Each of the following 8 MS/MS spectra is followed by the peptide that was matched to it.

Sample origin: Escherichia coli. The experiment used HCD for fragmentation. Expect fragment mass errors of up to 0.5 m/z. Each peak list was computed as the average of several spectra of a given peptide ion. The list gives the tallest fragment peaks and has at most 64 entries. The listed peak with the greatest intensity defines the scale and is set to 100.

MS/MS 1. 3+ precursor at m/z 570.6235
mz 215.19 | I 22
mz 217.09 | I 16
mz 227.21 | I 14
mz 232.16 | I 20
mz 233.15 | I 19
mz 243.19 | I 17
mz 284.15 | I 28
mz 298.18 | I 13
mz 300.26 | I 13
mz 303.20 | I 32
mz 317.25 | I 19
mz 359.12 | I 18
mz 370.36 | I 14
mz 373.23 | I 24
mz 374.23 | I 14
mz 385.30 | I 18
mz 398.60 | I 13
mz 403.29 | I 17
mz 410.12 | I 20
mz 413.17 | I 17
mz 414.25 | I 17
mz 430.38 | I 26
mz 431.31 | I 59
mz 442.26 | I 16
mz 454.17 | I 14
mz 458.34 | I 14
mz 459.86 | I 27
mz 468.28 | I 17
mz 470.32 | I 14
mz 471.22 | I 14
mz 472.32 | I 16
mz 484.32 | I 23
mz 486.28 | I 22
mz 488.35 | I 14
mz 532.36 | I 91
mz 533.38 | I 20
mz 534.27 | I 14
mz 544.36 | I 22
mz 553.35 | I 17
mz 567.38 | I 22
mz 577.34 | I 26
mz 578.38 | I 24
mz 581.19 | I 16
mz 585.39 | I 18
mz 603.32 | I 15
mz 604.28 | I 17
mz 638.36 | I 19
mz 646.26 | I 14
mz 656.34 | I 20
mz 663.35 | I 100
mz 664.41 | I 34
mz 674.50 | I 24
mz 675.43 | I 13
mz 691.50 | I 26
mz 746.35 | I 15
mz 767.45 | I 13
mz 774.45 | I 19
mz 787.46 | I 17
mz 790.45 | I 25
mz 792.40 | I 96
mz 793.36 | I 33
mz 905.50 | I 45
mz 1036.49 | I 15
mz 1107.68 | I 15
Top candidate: TSITTVAMLEMTQAGR (prob. 0.99)
PTMs: none
Theoretical neutral mass: 1708.8488 Da
Matched intensity: 51%
Assigned peaks: 663.35 is y6+ | 792.40 is y7+ | 532.36 is y5+ | 431.31 is y4+ | 905.50 is y8+ | 664.41 is y6+ 13C | 793.36 is y7+ 13C | 303.20 is y3+ | 459.86 is b9++ | 674.50 is b7+ | 215.19 is y2-NH3+ | 486.28 is b5-H2O+ | 533.38 is y5+ 13C | 232.16 is y2+ | 585.39 is b6-H2O+ | 385.30 is b4-H2O+ | 414.25 is y4-NH3+ | 403.29 is b4+ | 787.46 is b8-H2O+ | 1036.49 is y9+ | 1107.68 is y10+ | 603.32 is b6+ | 675.43 is b7+ 13C

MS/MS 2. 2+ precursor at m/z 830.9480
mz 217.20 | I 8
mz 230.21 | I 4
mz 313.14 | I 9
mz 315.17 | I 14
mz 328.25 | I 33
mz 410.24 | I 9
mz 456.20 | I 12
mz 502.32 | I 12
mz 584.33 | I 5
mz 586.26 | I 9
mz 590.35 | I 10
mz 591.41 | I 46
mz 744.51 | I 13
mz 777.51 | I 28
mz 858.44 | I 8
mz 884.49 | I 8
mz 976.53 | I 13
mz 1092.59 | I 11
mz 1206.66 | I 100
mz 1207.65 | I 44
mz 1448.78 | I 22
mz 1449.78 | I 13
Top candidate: VLDELDQAWL[Label:13C(6)]PVEK (prob. 0.90)
PTMs: a heavy SILAC label on L10
Theoretical neutral mass: 1659.8815 Da
Matched intensity: 38%
Assigned peaks: 591.41 is y5+ | 328.25 is b3+ | 777.51 is y6+ | 1448.78 is y12+ | 1449.78 is y12+ 13C | 976.53 is y8+ | 884.49 is b8+

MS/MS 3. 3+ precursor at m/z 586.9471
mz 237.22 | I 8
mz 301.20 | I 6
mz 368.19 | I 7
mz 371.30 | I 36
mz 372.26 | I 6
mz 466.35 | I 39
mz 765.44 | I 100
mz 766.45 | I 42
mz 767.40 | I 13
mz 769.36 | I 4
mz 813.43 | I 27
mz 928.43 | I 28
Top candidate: THQVYTTYC[Carbamidomethyl]FSPVR (prob. 0.90)
PTMs: carbamidomethylation on C9
Theoretical neutral mass: 1757.8195 Da
Matched intensity: 88%
Assigned peaks: 765.44 is y6+ | 766.45 is y6+ 13C | 466.35 is b4+ | 371.30 is y3+ | 928.43 is y7+ | 813.43 is b7-H2O+ | 372.26 is y3+ 13C

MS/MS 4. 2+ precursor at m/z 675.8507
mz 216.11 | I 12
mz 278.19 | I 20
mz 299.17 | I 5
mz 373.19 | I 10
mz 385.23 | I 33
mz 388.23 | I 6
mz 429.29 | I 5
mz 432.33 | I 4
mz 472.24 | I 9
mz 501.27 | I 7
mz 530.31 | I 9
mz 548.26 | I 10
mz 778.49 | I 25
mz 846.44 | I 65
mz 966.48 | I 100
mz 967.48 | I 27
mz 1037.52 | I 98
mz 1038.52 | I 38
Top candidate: SLLAMGC[Carbamidomethyl]GAVLMK (prob. 0.90)
PTMs: carbamidomethylation on C7
Theoretical neutral mass: 1349.6869 Da
Matched intensity: 74%
Assigned peaks: 966.48 is y9+ | 1037.52 is y10+ | 1038.52 is y10+ 13C | 385.23 is b4+ | 967.48 is y9+ 13C | 778.49 is y7+ | 278.19 is y2+ | 373.19 is y3-H2O+ | 472.24 is y4-H2O+

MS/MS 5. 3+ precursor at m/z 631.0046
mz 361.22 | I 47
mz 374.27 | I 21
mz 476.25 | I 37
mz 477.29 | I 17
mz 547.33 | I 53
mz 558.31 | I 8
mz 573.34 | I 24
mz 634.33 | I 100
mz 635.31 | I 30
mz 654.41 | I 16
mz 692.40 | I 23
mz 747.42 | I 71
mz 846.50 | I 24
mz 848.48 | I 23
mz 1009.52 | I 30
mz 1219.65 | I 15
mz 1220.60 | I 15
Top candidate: SLMQLVPIYVLSAN[Deamidated]GER (prob. 0.99)
PTMs: deamidation on N14
Theoretical neutral mass: 1889.9921 Da
Matched intensity: 84%
Assigned peaks: 634.33 is y6+ | 747.42 is y7+ | 547.33 is y5+ | 361.22 is y3+ | 476.25 is y4+ | 1009.52 is y9+ | 635.31 is y6+ 13C | 573.34 is b5+ | 846.50 is y8+ | 374.27 is y7++ | 654.41 is b6-H2O+ | 1219.65 is y11+

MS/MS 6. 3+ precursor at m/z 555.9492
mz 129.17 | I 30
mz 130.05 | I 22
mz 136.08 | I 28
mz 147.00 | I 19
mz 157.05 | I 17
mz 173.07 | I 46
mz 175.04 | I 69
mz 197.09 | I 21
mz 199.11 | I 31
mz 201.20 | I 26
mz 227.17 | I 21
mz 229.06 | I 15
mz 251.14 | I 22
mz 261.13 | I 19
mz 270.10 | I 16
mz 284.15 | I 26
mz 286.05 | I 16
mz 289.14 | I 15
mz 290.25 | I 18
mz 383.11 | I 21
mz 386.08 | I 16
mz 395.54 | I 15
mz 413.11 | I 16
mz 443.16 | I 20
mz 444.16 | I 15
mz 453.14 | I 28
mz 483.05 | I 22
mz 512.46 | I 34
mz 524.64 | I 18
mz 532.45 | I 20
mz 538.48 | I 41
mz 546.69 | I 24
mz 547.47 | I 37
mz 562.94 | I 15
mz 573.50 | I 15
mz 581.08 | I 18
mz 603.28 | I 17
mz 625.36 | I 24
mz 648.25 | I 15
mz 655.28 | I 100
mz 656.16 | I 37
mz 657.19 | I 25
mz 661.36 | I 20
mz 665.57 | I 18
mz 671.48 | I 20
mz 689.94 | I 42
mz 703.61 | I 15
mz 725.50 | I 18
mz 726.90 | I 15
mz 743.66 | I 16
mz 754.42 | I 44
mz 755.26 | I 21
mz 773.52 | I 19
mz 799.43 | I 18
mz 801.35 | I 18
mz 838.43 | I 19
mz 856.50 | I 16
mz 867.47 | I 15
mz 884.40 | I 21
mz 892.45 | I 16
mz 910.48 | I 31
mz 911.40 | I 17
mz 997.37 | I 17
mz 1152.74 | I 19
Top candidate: SSLPEGVEIVTTYDR (prob. 0.99)
PTMs: none
Theoretical neutral mass: 1664.8257 Da
Matched intensity: 32%
Assigned peaks: 655.28 is y5+ | 175.04 is b2+ or y1+ | 754.42 is y6+ | 689.94 is y12++ | 656.16 is y5+ 13C | 453.14 is y3+ | 136.08 is imm Y | 227.17 is y3++ | 755.26 is y6+ 13C | 147.00 is a2+ | 290.25 is y2+ | 799.43 is b8+ | 157.05 is b2-H2O+ or y1-H2O+ | 270.10 is b3-H2O+ | 867.47 is y7+

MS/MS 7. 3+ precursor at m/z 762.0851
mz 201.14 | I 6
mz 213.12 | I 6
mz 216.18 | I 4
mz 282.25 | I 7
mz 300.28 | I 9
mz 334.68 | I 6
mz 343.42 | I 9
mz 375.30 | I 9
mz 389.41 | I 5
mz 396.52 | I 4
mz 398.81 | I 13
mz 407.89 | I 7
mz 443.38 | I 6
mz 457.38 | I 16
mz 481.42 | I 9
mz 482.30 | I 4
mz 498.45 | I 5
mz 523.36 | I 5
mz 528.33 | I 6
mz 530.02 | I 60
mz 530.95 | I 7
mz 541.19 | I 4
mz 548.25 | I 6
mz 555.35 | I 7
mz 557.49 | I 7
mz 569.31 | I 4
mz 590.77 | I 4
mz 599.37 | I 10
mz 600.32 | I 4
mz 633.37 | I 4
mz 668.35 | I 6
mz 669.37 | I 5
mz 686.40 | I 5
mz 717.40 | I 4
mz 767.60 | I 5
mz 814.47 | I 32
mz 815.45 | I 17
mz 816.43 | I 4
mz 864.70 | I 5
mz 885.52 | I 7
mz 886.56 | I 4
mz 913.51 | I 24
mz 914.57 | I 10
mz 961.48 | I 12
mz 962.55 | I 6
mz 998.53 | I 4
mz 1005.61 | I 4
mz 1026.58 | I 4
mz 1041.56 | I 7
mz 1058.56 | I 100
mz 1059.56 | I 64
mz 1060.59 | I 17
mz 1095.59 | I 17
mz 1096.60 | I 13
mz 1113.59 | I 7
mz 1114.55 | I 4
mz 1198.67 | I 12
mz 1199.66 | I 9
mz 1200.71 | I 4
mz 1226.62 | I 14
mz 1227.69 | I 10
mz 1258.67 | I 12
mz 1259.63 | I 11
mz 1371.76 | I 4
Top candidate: RNSGLASQVISLPPFQVDLSR (prob. 0.99)
PTMs: none
Theoretical neutral mass: 2283.2335 Da
Matched intensity: 77%
Assigned peaks: 1058.56 is y9+ | 1059.56 is y9+ 13C | 530.02 is y9++ | 814.47 is b8+ | 913.51 is b9+ | 1095.59 is b11-H2O+ | 815.45 is b8+ 13C | 457.38 is b9++ | 1226.62 is b12+ | 1096.60 is b11-H2O+ 13C | 398.81 is b8-H2O++ | 1198.67 is a12+ | 961.48 is y8+ | 1258.67 is y11+ | 1259.63 is y11+ 13C | 599.37 is b6+ | 1227.69 is b12+ 13C | 914.57 is b9+ 13C | 481.42 is y8++ | 375.30 is y3+ | 300.28 is b6++ | 407.89 is b8++ | 885.52 is a9+ | 557.49 is b11++ | 1113.59 is b11+ | 1041.56 is y9-NH3+ | 668.35 is b7-H2O+ | 528.33 is b5+ | 962.55 is y8+ 13C | 717.40 is y6+ | 1371.76 is y12+ | 1114.55 is b11+ 13C | 1026.58 is b10+ | 600.32 is b6+ 13C

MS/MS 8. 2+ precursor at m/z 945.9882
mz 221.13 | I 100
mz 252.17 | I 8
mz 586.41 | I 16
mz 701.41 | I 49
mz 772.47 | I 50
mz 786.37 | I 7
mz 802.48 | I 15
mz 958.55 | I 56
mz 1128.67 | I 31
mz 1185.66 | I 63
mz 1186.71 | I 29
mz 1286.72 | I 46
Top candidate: TFLDQTGGLWASGAL[Label:13C(6)]YGK (prob. 0.90)
PTMs: a heavy SILAC label on L15
Theoretical neutral mass: 1889.9619 Da
Matched intensity: 93%
Assigned peaks: 221.13 is a2+ | 1185.66 is y12+ | 958.55 is y9+ | 772.47 is y8+ | 701.41 is y7+ | 1286.72 is y13+ | 1128.67 is y11+ | 1186.71 is y12+ 13C | 802.48 is b8-H2O+